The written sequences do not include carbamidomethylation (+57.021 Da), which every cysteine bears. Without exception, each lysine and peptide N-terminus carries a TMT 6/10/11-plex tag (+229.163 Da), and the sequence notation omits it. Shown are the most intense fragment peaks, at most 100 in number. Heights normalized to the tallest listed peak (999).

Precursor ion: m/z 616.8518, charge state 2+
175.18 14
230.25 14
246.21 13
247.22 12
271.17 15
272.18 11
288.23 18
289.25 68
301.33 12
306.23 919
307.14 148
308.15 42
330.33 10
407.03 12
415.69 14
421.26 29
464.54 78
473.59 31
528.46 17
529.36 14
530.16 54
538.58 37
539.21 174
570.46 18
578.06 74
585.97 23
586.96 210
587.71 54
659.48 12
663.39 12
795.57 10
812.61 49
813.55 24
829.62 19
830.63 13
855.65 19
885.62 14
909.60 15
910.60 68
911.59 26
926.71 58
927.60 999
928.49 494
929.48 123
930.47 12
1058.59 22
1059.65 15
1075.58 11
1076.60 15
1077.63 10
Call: ALRLEDMR
Assignment confidence: 95%
Other possibilities: nothing close
Modified residues: only the fixed ones
Chemical formula: C49[13C]4H94N15[15N]O15S
Precursor error: -1.6 ppm
Explained intensity: 65%
Backbone bonds with an ion: 3 of 7
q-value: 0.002
Observed mass: 1231.689 Da
Order not fixed by the main ion series: A1-E5
Annotation: {"175.18": "y1", "289.25": "y2-17", "306.23": "y2", "421.26": "y3", "812.61": "b5", "813.55": "b5 13C", "910.60": "b6-17", "911.59": "b6-17 13C", "927.60": "b6", "928.49": "b6 13C", "1058.59": "b7", "1059.65": "b7 13C"}

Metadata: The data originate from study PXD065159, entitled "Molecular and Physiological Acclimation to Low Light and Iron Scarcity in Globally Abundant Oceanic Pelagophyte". The sample material stems from Pelagomonas calceolata. Sample conditions: strain: CCMP1756; material: cells; medium: Aquil synthetic seawater; mixed conditions: iron replete, deplete and resupply at high and low light, day and night, plus pooled reference; fraction: 9. Proteolysis was carried out with trypsin. Tandem mass spectra were obtained on LTQ Orbitrap Velos by means of CID fragmentation. Expect fragment mass errors of up to 0.5 m/z.